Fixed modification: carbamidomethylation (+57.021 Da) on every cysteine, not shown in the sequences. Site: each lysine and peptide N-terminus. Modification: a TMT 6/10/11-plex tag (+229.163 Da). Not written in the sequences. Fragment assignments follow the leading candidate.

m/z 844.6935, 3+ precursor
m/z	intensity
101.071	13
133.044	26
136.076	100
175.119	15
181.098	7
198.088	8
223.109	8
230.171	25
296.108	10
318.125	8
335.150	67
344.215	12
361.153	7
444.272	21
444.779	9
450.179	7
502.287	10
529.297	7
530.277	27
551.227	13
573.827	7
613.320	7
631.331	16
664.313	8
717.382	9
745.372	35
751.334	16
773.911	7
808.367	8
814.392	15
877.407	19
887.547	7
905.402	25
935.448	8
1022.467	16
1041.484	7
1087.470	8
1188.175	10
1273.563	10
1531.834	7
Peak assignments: [(175.119, "y1 +R"), (335.150, "y2 +C"), (450.179, "y3 +D"), (551.227, "y4 +T"), (664.313, "y5 +I"), (344.215, "b1 +N"), (530.277, "b3 +GQ(deam)"), (631.331, "b4 +T"), (745.372, "b5 +N"), (905.402, "b6 +C"), (318.125, "y2-NH3"), (1022.467, "y9-CH4SO"), (613.320, "b4-H2O"), (502.287, "a3"), (877.407, "a6"), (101.071, "imm Q"), (133.044, "imm C(cam)"), (136.076, "imm Y"), (230.171, "cleaved tag")]
Shortlist:
1. NGQ(deam)TNCYQSYSTM(ox)SITDCR (0.60)
2. N(deam)GQTNCYQSYSTM(ox)SITDCR (0.35)
The site of the modification is ambiguous.
Source protein: Ribonuclease pancreatic (RNASE1, P61823)
Position in protein: 93-111
Taxon: Bos taurus
Measured neutral mass: 2531.059 Da

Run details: The sample derives from Mus musculus. The sample: strain: C3H/10T1/2; material: cell lysate; extract: 4xS1m aptamer RNA pulldown, RNase A eluate. Proteolytic enzyme: trypsin. Fragmentation was carried out by HCD, with LTQ Orbitrap Elite as the instrument.